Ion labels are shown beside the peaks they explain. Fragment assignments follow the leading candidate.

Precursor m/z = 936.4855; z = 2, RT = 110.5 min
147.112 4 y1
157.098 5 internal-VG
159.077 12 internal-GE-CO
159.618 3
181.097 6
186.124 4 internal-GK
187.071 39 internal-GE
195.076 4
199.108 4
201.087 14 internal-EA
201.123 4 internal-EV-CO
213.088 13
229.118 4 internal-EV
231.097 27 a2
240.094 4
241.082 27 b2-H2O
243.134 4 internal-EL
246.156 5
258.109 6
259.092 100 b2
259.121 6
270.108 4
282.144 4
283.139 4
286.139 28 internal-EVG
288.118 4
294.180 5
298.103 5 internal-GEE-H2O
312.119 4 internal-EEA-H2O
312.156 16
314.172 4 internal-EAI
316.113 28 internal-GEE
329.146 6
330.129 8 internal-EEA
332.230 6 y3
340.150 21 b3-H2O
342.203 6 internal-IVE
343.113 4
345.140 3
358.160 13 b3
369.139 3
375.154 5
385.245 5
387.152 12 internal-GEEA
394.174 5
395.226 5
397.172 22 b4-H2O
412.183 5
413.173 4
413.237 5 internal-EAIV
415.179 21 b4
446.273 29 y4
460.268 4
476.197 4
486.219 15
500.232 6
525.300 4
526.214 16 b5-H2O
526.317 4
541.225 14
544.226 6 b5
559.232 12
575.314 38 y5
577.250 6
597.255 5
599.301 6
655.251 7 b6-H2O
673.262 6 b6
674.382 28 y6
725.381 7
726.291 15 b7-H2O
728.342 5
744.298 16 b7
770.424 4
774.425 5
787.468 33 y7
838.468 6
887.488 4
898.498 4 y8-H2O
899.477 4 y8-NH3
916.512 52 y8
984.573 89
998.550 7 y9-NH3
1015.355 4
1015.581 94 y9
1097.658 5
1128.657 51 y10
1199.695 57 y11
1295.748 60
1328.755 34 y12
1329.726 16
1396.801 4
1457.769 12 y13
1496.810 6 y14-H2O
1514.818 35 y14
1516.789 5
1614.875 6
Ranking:
- EEVGEEAIVELVENGKK (secure, 99%)
Elemental formula: C80H134N20O31 | Observed mass: 1870.956 Da | Stretches of unproven order: G15-K16

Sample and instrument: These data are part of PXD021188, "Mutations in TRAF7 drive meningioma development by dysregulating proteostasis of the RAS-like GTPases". Species of origin: Homo sapiens. Proteolytic enzyme: trypsin. Analysis was carried out on Q Exactive HF.